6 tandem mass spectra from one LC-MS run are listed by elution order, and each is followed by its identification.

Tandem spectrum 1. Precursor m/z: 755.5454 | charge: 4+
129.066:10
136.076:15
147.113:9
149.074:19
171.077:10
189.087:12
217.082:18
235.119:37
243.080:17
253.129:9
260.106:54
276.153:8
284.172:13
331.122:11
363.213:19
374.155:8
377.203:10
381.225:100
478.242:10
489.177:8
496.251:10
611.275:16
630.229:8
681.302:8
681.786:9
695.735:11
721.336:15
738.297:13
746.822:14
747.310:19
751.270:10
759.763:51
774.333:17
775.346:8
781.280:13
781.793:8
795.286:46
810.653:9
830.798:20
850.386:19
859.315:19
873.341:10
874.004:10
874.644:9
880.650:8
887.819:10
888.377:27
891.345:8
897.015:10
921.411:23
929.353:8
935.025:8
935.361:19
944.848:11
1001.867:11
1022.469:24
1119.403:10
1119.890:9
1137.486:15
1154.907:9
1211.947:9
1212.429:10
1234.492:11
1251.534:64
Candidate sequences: {"TDNAGDQHGGGGGGGGGAGAAGGGGGGENYDDPHK with a calcium ion in place of two protons (+37.947 Da); the site is not settled": "90%"}
Peak annotations:
147.113 → y1
284.172 → y2
381.225 → y3
496.251 → y4
611.275 → y5
774.333 → y6
888.377 → y7
873.341 → y31+++
897.015 → y32+++
935.025 → y33+++
217.082 → b2
331.122 → b3
695.735 → b17++
759.763 → b19++
795.286 → b20++
830.798 → b21++
859.315 → b22++
887.819 → b23++
944.848 → b25++
1001.867 → b27++
363.213 → y3-H2O
478.242 → y4-H2O
189.087 → a2
129.066 → internal AG
235.119 → internal PH
136.076 → immonium Y
935.361 → y33+++ M+1

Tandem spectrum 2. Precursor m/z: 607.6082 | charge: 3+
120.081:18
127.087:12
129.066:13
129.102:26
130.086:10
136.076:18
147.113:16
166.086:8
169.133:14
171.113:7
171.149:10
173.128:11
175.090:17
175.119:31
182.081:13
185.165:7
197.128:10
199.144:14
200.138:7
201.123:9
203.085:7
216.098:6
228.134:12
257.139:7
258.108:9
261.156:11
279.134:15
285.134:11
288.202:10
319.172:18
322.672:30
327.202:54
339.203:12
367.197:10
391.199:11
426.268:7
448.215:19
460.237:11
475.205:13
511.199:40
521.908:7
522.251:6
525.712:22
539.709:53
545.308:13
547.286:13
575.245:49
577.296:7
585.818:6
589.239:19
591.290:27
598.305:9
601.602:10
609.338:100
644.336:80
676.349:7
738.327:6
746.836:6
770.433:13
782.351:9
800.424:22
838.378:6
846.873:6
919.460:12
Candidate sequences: {"GAEAANVTGPDGVPVEGSR with a calcium ion in place of two protons (+37.947 Da); the site is not settled": "90%"}
Peak annotations:
175.119 → y1
319.172 → y3
448.215 → y4
547.286 → y5
644.336 → y6
322.672 → y6++
800.424 → y8
746.836 → y15++
782.351 → y16++
521.908 → y16+++
846.873 → y17++
129.066 → b2
258.108 → b3
216.098 → y4-NH3++
738.327 → y15-NH3++
601.602 → parent-H2O+++

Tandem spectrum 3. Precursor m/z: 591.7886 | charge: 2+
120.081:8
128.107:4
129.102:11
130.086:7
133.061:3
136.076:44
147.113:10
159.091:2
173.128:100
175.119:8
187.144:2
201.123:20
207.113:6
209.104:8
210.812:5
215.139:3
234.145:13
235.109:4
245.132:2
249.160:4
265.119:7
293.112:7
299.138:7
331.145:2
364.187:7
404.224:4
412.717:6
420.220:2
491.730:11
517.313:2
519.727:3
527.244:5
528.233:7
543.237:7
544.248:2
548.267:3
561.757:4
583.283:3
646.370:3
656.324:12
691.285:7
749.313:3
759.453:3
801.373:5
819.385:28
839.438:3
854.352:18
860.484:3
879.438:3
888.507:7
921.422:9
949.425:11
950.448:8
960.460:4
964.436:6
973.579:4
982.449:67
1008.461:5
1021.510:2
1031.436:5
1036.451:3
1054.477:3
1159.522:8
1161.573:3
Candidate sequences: {"SIYYITGESK with a sodium ion in place of a proton (+21.982 Da) (unlocalised)": "90%"}
Peak annotations:
147.113 → y1
234.145 → y2
543.237 → y5
656.324 → y6
819.385 → y7
982.449 → y8
491.730 → y8++
548.267 → y9++
201.123 → b2
364.187 → b3
527.244 → b4
949.425 → b8
1036.451 → b9
129.102 → y1-H2O
130.086 → y1-NH3
801.373 → y7-H2O
964.436 → y8-H2O
173.128 → a2
1008.461 → a9
187.144 → internal IT-CO
215.139 → internal IT
136.076 → immonium Y

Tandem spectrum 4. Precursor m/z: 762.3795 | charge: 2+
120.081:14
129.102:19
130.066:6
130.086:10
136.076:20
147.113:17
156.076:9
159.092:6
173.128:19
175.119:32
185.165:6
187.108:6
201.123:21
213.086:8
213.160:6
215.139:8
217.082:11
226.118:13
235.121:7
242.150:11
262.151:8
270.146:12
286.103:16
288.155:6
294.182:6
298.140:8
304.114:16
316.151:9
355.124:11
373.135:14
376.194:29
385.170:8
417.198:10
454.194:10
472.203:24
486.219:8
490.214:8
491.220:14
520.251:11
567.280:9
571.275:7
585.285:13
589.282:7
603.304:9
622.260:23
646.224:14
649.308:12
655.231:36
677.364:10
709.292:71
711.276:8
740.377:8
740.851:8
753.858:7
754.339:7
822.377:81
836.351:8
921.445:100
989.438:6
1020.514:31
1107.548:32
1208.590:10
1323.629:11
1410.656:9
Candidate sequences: {"ISDTSVVLSMDNSR": "90%"}
Formula: C61H106N18O25S | Share of listed intensity explained: 62% | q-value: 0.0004
Peak annotations:
175.119 → y1
262.151 → y2
376.194 → y3
491.220 → y4
622.260 → y5
709.292 → y6
822.377 → y7
921.445 → y8
1020.514 → y9
1107.548 → y10
1208.590 → y11
1323.629 → y12
1410.656 → y13
201.123 → b2
316.151 → b3
417.198 → b4
603.304 → b6
298.140 → b3-H2O
486.219 → b5-H2O
585.285 → b6-H2O
173.128 → a2
288.155 → a3
753.858 → parent-NH3++
185.165 → internal VL-CO
187.108 → internal SV
213.160 → internal VL
217.082 → internal DT
286.103 → internal SDT-H2O
304.114 → internal SDT

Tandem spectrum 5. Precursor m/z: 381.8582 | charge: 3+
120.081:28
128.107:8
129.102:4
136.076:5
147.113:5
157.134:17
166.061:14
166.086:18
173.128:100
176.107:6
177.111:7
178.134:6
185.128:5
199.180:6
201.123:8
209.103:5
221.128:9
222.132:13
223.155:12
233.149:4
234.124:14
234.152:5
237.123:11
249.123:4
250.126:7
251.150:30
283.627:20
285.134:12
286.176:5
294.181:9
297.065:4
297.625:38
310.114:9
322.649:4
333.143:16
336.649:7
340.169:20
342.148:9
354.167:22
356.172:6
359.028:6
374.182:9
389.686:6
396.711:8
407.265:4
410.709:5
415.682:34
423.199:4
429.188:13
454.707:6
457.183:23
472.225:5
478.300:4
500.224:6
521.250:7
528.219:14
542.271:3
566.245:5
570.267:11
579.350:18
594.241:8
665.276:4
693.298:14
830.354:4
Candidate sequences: {"SLLHGDFHAF": "99%"}
Formula: C54H74N14O14 | Share of listed intensity explained: 37% | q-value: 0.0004
Peak annotations:
166.086 → y1
237.123 → y2
374.182 → y3
521.250 → y4
693.298 → y6
830.354 → y7
415.682 → y7++
472.225 → y8++
201.123 → b2
356.172 → y3-H2O
173.128 → a2
310.114 → internal HGD
423.199 → internal LHGD
457.183 → internal HGDF
120.081 → immonium F

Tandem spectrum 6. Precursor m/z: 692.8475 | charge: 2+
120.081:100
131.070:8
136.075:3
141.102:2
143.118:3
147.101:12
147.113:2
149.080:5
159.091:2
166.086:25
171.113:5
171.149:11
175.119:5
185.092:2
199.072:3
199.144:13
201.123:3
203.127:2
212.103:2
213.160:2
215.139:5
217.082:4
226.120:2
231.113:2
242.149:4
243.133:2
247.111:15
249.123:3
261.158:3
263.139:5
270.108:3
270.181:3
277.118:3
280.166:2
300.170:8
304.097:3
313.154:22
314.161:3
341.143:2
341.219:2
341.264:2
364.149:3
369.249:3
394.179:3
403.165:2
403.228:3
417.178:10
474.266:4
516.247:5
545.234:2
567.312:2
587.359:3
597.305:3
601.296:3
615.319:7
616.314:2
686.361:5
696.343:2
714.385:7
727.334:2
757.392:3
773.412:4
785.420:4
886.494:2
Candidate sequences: {"VVIGMDVAASEFF": "99%"}
Formula: C64H97N13O19S | Share of listed intensity explained: 62% | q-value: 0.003
Peak annotations:
166.086 → y1
313.154 → y2
199.144 → b2
369.249 → b4
615.319 → b6
714.385 → b7
785.420 → b8
597.305 → b6-H2O
171.149 → a2
143.118 → internal IG-CO
171.113 → internal IG
199.072 → internal SE-H2O
213.160 → internal VI
217.082 → internal SE
242.149 → internal VAA
249.123 → internal EF-CO
270.181 → internal VIG
277.118 → internal EF
304.097 → internal GMD
364.149 → internal SEF
403.165 → internal GMDV
417.178 → internal IGMD
120.081 → immonium F

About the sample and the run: Species: Homo sapiens. The protease here was trypsin. Instrument and fragmentation method: Q Exactive HF, HCD.